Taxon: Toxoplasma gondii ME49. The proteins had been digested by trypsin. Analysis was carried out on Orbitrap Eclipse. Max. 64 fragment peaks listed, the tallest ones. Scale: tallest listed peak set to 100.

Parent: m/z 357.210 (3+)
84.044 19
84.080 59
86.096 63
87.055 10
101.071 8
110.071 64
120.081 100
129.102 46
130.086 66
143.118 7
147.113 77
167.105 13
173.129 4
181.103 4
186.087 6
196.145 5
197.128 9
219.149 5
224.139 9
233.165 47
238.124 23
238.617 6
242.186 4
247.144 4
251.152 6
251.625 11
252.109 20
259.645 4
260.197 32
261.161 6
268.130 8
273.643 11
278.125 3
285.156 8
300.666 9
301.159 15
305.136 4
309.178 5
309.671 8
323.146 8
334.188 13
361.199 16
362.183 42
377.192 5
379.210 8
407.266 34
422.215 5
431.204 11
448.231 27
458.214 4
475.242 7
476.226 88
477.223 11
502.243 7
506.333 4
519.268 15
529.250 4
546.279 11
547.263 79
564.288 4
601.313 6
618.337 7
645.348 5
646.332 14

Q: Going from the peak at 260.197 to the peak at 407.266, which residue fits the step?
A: The gap is 147.069, which matches phenylalanine (F), residue mass 147.068.

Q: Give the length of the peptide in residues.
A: It contains 9 residues.

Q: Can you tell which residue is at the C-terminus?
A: Lysine, K.

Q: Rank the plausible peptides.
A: QLHNAVFIK
Estimated confidence: secure, 99%
Next best: none close

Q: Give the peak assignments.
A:
84.044	imm. Q-NH3
84.080	imm. K-NH3
86.096	imm. L/I
87.055	imm. N
101.071	a1
110.071	imm. H
120.081	imm. F
129.102	y1-H2O
130.086	y1-NH3
147.113	y1
181.103	b3-H2O^2
186.087	int(NA)
219.149	int(VF-CO)
224.139	b2-H2O
233.165	int(FI-CO)
238.124	b4-H2O^2
238.617	b4-NH3^2
242.186	y2-H2O
247.144	int(VF)
251.152	int(LH)
252.109	int(HN)
260.197	y2
261.161	int(FI)
273.643	b5-H2O^2
285.156	int(NAV)
323.146	int(HNA)
361.199	b3-H2O
362.183	b3-NH3
379.210	b3
407.266	y3
422.215	int(HNAV)
475.242	b4-H2O
476.226	b4-NH3
506.333	y4
546.279	b5-H2O
547.263	b5-NH3
564.288	b5
645.348	b6-H2O
646.332	b6-NH3

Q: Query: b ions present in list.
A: b3 and b5.